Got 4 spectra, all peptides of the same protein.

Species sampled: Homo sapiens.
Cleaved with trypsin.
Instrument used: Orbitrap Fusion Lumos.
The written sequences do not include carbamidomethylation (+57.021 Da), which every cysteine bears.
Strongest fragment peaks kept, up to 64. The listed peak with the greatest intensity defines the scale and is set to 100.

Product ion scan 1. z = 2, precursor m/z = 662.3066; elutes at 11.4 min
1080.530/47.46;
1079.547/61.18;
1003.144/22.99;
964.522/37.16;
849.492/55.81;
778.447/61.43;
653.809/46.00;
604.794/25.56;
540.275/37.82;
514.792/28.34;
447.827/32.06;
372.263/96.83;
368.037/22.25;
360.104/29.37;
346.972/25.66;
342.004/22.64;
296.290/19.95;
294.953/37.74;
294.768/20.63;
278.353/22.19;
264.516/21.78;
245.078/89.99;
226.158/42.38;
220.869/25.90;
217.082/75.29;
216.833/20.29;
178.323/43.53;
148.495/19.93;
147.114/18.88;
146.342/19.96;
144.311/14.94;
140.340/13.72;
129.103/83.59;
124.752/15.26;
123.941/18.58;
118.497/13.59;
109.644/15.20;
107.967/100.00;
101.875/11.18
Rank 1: DEDDADYKPKK (99%)
Annotation: y1-H2O at 129.103 | y1 at 147.114 | a2 at 217.082 | int KP at 226.158 | b2 at 245.078 | b3 at 360.104 | y3 at 372.263 | y9²⁺ at 540.275 | y10²⁺ at 604.794 | parent-NH3²⁺ at 653.809 | y6 at 778.447 | y7 at 849.492 | y8 at 964.522 | y9 at 1079.547

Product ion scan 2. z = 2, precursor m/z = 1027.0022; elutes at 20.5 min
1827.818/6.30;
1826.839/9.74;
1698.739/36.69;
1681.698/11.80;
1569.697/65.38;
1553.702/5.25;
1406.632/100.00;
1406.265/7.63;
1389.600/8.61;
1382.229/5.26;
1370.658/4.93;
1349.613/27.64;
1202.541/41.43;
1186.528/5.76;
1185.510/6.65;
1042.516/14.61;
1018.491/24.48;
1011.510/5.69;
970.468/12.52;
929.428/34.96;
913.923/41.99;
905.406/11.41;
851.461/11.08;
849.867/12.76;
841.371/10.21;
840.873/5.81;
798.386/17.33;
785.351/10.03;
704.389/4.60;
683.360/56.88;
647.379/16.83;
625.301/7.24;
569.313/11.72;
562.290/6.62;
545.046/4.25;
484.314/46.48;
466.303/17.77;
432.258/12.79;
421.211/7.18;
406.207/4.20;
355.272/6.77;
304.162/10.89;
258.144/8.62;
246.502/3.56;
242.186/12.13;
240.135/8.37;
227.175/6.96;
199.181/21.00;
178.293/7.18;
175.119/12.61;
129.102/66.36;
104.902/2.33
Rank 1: LLKEYGFCIMDNHKER (99%)
Annotation: y1 at 175.119 | a2 at 199.181 | b2 at 227.175 | int KE-H2O at 240.135 | int LK at 242.186 | int KE at 258.144 | y2 at 304.162 | b3 at 355.272 | int KEY at 421.211 | y3 at 432.258 | b4-H2O at 466.303 | b4 at 484.314 | y4 at 569.313 | b5 at 647.379 | y5 at 683.360 | y12²⁺ at 785.351 | y6 at 798.386 | y13-H2O²⁺ at 840.873 | y13-NH3²⁺ at 841.371 | y13²⁺ at 849.867 | b7 at 851.461 | y14-NH3²⁺ at 905.406 | y14²⁺ at 913.923 | y7 at 929.428 | y15²⁺ at 970.468 | b8 at 1011.510 | parent-NH3²⁺ at 1018.491 | y8 at 1042.516 | y9-NH3 at 1185.510 | y9 at 1202.541 | y10 at 1349.613 | b11 at 1370.658 | y11-NH3 at 1389.600 | y11 at 1406.632 | y12 at 1569.697 | y13-NH3 at 1681.698 | y13 at 1698.739 | y14 at 1826.839

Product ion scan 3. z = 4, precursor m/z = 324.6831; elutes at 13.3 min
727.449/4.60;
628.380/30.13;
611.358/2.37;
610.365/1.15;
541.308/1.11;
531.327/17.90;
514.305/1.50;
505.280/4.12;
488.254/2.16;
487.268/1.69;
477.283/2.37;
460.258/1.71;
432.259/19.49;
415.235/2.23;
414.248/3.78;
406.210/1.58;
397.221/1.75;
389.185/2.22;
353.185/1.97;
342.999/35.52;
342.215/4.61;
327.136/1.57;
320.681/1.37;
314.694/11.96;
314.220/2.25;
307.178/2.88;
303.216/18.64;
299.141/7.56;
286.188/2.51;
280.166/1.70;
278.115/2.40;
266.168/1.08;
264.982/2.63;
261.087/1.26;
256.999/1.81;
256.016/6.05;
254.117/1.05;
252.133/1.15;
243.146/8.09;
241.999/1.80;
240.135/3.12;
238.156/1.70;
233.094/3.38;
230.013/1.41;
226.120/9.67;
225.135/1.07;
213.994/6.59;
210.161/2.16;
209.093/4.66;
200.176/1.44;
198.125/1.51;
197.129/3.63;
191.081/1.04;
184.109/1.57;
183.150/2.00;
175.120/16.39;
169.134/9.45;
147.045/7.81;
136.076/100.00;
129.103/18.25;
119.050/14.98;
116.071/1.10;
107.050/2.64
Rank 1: YYNKVPVEKR (99%)
Annotation: Y immonium at 136.076 | int VP-CO at 169.134 | y1 at 175.120 | int VP at 197.129 | int NK at 243.146 | y4²⁺ at 266.168 | int YN at 278.115 | y2-NH3 at 286.188 | a2 at 299.141 | y2 at 303.216 | y5²⁺ at 314.694 | b2 at 327.136 | int NKV at 342.215 | int YNK at 406.210 | y3-H2O at 414.248 | y3-NH3 at 415.235 | y3 at 432.259 | b8-H2O²⁺ at 488.254 | int YNKV at 505.280 | y4-NH3 at 514.305 | y4 at 531.327 | y5-H2O at 610.365 | y5-NH3 at 611.358 | y5 at 628.380 | y6 at 727.449

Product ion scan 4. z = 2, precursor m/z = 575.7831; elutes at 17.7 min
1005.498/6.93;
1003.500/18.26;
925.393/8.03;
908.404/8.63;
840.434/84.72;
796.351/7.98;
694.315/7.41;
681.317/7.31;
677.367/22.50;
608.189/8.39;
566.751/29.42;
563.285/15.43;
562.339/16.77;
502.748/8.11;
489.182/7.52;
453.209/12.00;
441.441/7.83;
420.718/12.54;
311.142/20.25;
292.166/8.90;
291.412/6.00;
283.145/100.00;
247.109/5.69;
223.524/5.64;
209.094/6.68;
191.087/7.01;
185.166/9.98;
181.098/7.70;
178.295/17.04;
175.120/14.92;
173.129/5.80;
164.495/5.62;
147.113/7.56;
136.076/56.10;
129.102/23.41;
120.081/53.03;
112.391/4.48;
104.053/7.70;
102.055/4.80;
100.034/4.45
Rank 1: FYYDGKVMK (99%)
Annotation: M immonium at 104.053 | F immonium at 120.081 | y1-H2O at 129.102 | Y immonium at 136.076 | y1 at 147.113 | a2 at 283.145 | b2 at 311.142 | y7²⁺ at 420.718 | y5 at 562.339 | y6 at 677.367 | y7 at 840.434 | y8 at 1003.500

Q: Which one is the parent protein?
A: DNA topoisomerase 1 (TOP1, P11387).

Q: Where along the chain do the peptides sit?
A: DEDDADYKPKK (141-151), FYYDGKVMK (240-248), LLKEYGFCIMDNHKER (334-349), YYNKVPVEKR (537-546).

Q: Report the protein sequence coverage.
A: 46/765 residues (6%).